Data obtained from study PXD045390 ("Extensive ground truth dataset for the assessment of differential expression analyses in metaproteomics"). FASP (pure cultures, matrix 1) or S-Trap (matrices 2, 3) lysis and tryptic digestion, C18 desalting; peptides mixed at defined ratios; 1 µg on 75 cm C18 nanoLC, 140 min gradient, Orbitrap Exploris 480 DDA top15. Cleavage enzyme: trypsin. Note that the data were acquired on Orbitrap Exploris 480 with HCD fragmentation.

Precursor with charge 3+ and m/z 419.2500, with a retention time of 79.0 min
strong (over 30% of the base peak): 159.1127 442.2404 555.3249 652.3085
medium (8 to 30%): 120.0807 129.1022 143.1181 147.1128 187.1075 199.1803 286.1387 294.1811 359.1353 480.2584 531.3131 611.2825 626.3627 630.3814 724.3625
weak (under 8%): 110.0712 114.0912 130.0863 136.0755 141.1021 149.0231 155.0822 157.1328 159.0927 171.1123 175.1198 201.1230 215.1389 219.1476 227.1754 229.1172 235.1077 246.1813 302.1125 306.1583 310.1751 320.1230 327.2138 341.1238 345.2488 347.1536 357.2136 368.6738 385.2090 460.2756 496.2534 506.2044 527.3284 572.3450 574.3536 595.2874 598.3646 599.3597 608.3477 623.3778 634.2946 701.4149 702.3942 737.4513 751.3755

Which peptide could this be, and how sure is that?
#1 RGIDLAVADVVK (fairly confident, 95%)

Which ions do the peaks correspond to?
{"442.2404": "b4", "555.3249": "b5", "626.3627": "b6", "531.3131": "y5", "630.3814": "y6", "147.1128": "y1", "286.1387": "internal-GID", "129.1022": "y1-H2O", "701.4149": "y7", "246.1813": "y2", "460.2756": "y4", "598.3646": "a6", "385.2090": "internal-VADV", "345.2488": "y3", "130.0863": "y1-NH3", "327.2138": "b3", "527.3284": "a5", "608.3477": "b6-H2O"}
Probable co-eluting peptide: SVGDWFK, 2+, precursor 419.71. Ions: b2 187.1075, y2 294.1811, y3 480.2584, y4 595.2874, y5 652.3085, y6 751.3755